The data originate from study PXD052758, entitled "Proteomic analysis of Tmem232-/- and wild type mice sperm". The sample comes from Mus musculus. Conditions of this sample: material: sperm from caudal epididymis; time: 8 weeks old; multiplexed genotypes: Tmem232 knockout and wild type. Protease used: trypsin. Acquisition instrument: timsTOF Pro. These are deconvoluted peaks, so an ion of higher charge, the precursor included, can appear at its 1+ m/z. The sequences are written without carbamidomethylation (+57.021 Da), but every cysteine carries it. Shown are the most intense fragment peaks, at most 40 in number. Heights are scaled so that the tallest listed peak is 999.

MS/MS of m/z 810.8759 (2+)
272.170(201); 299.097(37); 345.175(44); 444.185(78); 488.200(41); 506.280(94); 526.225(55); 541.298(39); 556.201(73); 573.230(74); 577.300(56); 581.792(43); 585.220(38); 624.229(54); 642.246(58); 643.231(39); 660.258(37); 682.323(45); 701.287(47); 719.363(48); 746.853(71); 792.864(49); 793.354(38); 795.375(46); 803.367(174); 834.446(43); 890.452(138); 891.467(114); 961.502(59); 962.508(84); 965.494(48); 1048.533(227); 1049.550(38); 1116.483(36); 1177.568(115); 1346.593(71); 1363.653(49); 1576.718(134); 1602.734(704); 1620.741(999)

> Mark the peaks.
272.170 -> y2, 506.280 -> y4, 890.452 -> y8, 961.502 -> y9, 1048.533 -> y10, 1177.568 -> y11, 1363.653 -> y12, 682.323 -> y12²⁺, 746.853 -> y13²⁺, 444.185 -> b3, 573.230 -> b4, 660.258 -> b5, 556.201 -> b4-NH3, 642.246 -> b5-H2O, 643.231 -> b5-NH3, 1620.741 -> precursor

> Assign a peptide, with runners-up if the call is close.
QEWESAGQQAPHPR
ID confidence: 99%

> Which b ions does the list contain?
b3, b4 and b5.